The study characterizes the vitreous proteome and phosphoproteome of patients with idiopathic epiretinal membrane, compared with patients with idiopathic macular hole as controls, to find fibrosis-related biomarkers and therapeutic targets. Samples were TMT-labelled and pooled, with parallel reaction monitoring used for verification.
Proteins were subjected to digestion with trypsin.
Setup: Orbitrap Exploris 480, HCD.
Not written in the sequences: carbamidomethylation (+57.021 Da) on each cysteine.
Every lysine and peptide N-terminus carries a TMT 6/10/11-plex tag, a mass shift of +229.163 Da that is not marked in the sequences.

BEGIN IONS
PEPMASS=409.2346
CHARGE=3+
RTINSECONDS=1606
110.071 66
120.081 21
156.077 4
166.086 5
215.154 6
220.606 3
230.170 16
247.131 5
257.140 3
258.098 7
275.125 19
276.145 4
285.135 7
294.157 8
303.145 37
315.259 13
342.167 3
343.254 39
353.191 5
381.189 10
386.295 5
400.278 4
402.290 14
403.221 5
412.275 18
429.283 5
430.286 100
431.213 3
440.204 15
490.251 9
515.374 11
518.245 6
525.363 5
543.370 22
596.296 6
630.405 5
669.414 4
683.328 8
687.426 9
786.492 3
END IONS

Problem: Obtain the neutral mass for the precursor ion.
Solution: From (m/z − 1.00728) × 3 we get 1224.682 Da.

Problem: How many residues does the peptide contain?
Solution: It contains 9 residues.

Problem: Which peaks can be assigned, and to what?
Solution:
- 166.09: y1
- 303.15: y2
- 440.20: y3
- 220.61: y3++
- 596.30: y5
- 683.33: y6
- 342.17: y6++
- 343.25: b1
- 430.29: b2
- 543.37: b3
- 630.41: b4
- 687.43: b5
- 786.49: b6
- 285.14: y2-H2O
- 412.28: b2-H2O
- 525.36: b3-H2O
- 669.41: b5-H2O
- 315.26: a1
- 402.29: a2
- 515.37: a3
- 247.13: int. HH-CO
- 275.13: int. HH
- 294.16: int. GVH
- 381.19: int. SGVH
- 431.21: int. GVHH
- 110.07: imm(H)
- 120.08: imm(F)
- 230.17: cleaved tag

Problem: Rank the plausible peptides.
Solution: ISLSGVHHF [99%]